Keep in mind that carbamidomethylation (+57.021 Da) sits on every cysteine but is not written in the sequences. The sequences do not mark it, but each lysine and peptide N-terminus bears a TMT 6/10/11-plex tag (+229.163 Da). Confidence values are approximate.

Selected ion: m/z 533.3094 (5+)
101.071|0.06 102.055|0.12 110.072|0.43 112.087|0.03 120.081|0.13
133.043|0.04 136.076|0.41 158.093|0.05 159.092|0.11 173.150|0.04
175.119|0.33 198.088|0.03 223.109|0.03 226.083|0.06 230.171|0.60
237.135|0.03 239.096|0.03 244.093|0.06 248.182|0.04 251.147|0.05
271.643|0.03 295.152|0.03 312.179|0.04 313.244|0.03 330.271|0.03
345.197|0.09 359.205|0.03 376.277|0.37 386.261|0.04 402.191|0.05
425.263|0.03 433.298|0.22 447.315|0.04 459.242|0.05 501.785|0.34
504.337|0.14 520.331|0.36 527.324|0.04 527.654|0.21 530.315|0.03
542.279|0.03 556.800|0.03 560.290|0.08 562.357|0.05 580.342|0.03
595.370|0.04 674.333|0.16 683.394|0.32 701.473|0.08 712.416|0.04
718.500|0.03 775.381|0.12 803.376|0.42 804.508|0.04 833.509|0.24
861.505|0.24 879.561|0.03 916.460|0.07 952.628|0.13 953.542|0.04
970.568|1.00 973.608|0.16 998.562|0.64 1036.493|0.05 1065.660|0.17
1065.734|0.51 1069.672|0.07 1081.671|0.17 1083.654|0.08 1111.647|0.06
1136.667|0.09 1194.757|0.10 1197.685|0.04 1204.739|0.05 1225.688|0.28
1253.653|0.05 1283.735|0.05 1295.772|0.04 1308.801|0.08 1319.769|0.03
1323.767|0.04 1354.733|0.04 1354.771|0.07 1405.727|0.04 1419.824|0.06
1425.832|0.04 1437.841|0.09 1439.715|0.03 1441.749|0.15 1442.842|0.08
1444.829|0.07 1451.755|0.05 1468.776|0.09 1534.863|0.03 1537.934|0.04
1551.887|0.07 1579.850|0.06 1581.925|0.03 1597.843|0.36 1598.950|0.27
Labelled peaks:
immonium E 102.055
immonium H 110.072
immonium R-NH3 112.087
immonium C(cam) 133.043
y1-NH3+ 158.093
y1+ 175.119
whole tag 230.171
y2-NH3+ 295.152
y2+ 312.179
y3+ 425.263
y5+ 595.370
b2+ 701.473
a3+ 833.509
b3+ 861.505
y6+ 952.628
a4+ 970.568
b4+ 998.562
y7+ 1081.671
a5+ 1083.654
b5+ 1111.647
y8+ 1194.757
b6+ 1225.688
y9+ 1308.801
b7+ 1354.733
y10-H2O+ 1419.824
y10+ 1437.841
b8-NH3+ 1451.755
b8+ 1468.776
y11-NH3+ 1534.863
y11+ 1551.887
Call: KNCHLNENIEKGLLHR
Conf.: firm
Alternative assignments: n/a
Molecular formula: C107[13C]12H199N32[15N]3O31S | Precursor mass error: +0.0 ppm | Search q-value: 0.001 | Taxon: Homo sapiens | Observed mass: 2661.511 Da

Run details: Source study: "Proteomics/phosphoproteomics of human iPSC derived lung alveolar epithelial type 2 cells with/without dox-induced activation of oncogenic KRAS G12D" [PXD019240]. Sample from Homo sapiens. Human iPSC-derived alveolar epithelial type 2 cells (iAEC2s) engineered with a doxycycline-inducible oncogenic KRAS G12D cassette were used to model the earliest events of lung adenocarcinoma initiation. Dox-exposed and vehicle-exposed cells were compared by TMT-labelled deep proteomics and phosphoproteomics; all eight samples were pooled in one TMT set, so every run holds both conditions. Sample details: strain: iPSC line with NKX2-1 GFP and SFTPC tdTomato reporters; material: iPSC-derived alveolar epithelial type 2 cells; genotype: doxycycline-inducible KRAS G12D in AAVS1; extract: whole proteome; tmt mix: doxycycline vs vehicle. Protease for the digest: trypsin. MS/MS acquired on Q Exactive HF-X. Note that fragments of known charge are reported as if singly charged.